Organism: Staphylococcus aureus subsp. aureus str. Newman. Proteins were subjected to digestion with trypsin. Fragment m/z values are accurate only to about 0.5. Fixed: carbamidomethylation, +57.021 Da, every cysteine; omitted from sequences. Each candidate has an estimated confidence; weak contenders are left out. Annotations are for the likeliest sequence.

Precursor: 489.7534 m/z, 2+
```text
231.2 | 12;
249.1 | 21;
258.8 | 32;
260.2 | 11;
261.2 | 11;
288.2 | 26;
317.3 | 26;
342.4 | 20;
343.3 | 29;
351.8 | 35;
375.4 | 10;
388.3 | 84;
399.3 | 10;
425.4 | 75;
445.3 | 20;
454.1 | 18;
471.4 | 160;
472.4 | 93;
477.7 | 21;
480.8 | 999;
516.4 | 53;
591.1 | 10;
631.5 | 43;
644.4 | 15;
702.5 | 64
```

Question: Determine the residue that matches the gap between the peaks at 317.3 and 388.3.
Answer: The observed gap, 71.0, agrees with the residue mass of alanine (A), 71.0.

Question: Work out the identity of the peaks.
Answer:
y3	317.3
y4	388.3
y5	516.4
y5^2	258.8
y6	631.5
y7	702.5
y7^2	351.8
y8^2	425.4
b4-18	445.3
a2	249.1
precursor-18^2	480.8

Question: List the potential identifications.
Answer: EFADKAAAR
How sure: very strong

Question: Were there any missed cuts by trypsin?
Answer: Missed sites: 1, after K5.

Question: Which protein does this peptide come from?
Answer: Superoxide dismutase [Mn/Fe] 1 (sodA, P0A0J1), residues 115 to 123.